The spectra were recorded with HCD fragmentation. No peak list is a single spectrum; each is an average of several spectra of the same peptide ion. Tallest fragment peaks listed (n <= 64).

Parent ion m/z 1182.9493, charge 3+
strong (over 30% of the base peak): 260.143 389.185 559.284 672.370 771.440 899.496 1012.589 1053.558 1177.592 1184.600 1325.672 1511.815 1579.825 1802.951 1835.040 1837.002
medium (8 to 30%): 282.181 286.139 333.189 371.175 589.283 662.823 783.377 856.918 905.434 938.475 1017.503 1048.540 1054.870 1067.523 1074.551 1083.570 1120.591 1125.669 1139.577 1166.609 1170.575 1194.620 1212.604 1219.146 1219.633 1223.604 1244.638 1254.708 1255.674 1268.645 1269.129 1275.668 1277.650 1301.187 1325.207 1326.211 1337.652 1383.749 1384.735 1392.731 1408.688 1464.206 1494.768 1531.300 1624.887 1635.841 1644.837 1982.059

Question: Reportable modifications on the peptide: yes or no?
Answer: Yes, the peptide is modified: carbamidomethylation on C12.

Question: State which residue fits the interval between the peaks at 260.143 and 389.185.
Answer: Delta = 129.042; match: glutamate (E) (residue mass 129.043).

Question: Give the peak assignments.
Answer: {"333.19": "y3 +GTR", "559.28": "y5 +PE", "672.37": "y6 +L", "771.44": "y7 +V", "899.50": "y8 +Q", "1012.59": "y9 +L", "1125.67": "y10 +L", "1254.71": "y11 +E", "1383.75": "y12 +E", "1511.82": "y13 +Q", "1624.89": "y14 +L", "1835.04": "y16 +PL", "1982.06": "y17 +F", "1219.15": "y21++", "1275.67": "y22++ +L", "1325.21": "y23++ +V", "1531.30": "y27++", "1579.83": "y28++ +P", "1053.56": "y28+++", "260.14": "b2 +MK", "389.19": "b3 +E", "783.38": "b14++", "856.92": "b15++ +F", "905.43": "b16++ +P", "1494.77": "b26++", "1635.84": "y29-NH3++", "371.18": "b3-H2O", "1219.63": "y21++ M+1", "1384.74": "y12 M+1"}

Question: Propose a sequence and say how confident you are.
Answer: MKEPPDTVVLGC(+57.02)THFPLLQEELLQVLPEGTR
Assignment confidence: firm
Competing matches: -